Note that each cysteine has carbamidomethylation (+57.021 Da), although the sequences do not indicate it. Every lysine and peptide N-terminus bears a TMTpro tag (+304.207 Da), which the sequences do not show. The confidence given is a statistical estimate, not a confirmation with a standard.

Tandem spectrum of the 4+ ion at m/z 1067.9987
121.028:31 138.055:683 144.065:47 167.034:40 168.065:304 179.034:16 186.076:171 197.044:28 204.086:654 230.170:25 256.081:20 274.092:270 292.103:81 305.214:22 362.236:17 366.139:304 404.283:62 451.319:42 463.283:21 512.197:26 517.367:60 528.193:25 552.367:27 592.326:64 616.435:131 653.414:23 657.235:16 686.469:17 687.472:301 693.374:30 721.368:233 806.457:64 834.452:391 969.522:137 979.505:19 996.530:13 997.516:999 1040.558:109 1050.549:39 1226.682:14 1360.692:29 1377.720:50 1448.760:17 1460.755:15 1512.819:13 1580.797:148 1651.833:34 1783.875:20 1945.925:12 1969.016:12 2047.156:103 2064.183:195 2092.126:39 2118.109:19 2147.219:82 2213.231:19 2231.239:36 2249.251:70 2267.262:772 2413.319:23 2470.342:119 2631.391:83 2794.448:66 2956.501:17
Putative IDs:
1) VLVAPPSEEANTTK plus an N-glycan near 2205 Da; its composition is open (0.90)
Ions assigned:
  2267.26 Y1+
  138.06 HexNAc fragment oxonium
  204.09 HexNAc oxonium
  168.07 HexNAc-2H2O oxonium
  366.14 HexHexNAc oxonium
  687.47 b4+
  274.09 NeuAc-H2O oxonium
  2064.18 Y0+
  186.08 HexNAc-H2O oxonium
  616.44 b3+
  2470.34 Y2+
  292.10 NeuAc oxonium
  2794.45 Y4+
  404.28 b1+
  517.37 b2+
  1377.72 y10+
  144.07 HexNAc fragment oxonium
  451.32 y1+
  1360.69 y10-NH3+
  552.37 y2+
  528.19 Hex2HexNAc oxonium
  653.41 y3+
  305.21 cleaved tag
  1448.76 y11+
  2956.50 Y5+
  657.24 HexHexNAcNeuAc oxonium
  1512.82 b12+

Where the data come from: The biological source of the sample is Rattus norvegicus. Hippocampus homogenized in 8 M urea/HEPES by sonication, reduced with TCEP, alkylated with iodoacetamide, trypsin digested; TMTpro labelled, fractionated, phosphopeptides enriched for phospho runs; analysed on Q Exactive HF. The sample: material: hippocampus; time: young adult (8 weeks old at start); tmt mix: ethanol gavage and water gavage rats; fraction: 24. Cleaved with trypsin. MS/MS acquired on Q Exactive HF.